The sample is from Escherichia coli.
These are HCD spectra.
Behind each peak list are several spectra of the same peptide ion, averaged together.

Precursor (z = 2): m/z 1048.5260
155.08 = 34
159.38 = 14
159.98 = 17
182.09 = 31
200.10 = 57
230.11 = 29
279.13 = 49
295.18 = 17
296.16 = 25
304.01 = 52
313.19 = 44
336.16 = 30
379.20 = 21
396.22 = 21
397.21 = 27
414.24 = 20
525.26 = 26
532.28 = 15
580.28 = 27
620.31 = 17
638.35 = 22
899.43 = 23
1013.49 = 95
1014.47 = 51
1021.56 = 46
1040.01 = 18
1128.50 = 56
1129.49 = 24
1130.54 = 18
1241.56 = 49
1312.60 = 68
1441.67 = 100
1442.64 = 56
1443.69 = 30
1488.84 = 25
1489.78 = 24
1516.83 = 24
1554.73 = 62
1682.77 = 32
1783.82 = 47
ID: QAITQLEALDNRYPFGPY, 99%
Molecular formula: C96H142N24O29 | Calculated monoisotopic mass: 2095.0375 Da | Matched intensity: 72% | Bonds covered: 13 of 17 | Order taken from the database: Q1-A2, R12-Y13, P14-F15, P17-Y18
Fragment assignments: 155.08 is internal GP, 182.09 is b2-H2O, 200.10 is b2, 230.11 is internal TQ, 279.13 is y2, 295.18 is b3-H2O, 296.16 is b3-NH3, 313.19 is b3, 336.16 is y3, 396.22 is b4-H2O, 397.21 is b4-NH3, 414.24 is b4, 525.26 is b5-NH3, 580.28 is y5, 638.35 is b6-NH3, 899.43 is y7, 1013.49 is y8, 1040.01 is precursor-NH3 2+, 1128.50 is y9, 1241.56 is y10, 1312.60 is y11, 1441.67 is y12, 1516.83 is b13, 1554.73 is y13, 1682.77 is y14, 1783.82 is y15